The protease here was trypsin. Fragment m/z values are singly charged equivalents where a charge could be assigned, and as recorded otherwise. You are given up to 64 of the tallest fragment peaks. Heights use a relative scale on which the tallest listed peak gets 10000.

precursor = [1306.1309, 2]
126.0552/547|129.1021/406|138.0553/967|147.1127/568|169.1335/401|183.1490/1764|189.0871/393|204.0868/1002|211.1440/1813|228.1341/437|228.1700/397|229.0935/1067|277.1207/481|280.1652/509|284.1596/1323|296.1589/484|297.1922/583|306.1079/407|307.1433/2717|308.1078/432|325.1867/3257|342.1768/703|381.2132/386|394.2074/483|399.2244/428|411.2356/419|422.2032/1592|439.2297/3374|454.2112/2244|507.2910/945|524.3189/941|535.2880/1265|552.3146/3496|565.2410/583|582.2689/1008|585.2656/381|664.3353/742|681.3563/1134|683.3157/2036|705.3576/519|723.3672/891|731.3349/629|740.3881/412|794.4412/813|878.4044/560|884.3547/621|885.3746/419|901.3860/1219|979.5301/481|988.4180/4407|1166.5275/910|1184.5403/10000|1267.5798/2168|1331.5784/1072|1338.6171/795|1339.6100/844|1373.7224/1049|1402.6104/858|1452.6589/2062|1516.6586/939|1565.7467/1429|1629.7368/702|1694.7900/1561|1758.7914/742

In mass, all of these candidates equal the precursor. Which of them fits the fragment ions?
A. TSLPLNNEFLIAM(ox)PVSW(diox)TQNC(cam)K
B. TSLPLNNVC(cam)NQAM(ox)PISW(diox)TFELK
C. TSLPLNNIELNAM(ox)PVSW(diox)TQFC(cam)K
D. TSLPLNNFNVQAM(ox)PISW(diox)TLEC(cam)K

C, that is, TSLPLNNIELNAM(ox)PVSW(diox)TQFC(cam)K. Series b and y, matched ions: 5 for A, 4 for B, 16 for C and 5 for D.

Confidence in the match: 90%
Assigned peaks: y1-H2O 129.1021, y1 147.1127, internal-LP-CO 183.1490, b2 189.0871, internal-LP 211.1440, internal-LN 228.1341, internal-NN 229.0935, b3-H2O 284.1596, internal-SW(diox) 306.1079, y2 307.1433, internal-FC(cam) 308.1078, internal-PLN 325.1867, internal-LNN 342.1768, b4-H2O 381.2132, b4 399.2244, internal-PLNN 439.2297, y3 454.2112, internal-PLNNI 552.3146, y4-NH3 565.2410, y4 582.2689, internal-PLNNIE 681.3563, y5 683.3157, b7-NH3 723.3672, internal-PVSW(diox)TQ 731.3349, b7 740.3881, y6-NH3 884.3547, y6 901.3860, y7 988.4180, y9-H2O 1166.5275, y9 1184.5403, y10-CH4SO 1267.5798, y10 1331.5784, y11-CH4SO 1338.6171, y11-CH4SO iso1 1339.6100, y11 1402.6104, y12-CH4SO 1452.6589, y12 1516.6586, y13-CH4SO 1565.7467, y13 1629.7368, y14-CH4SO 1694.7900, y14 1758.7914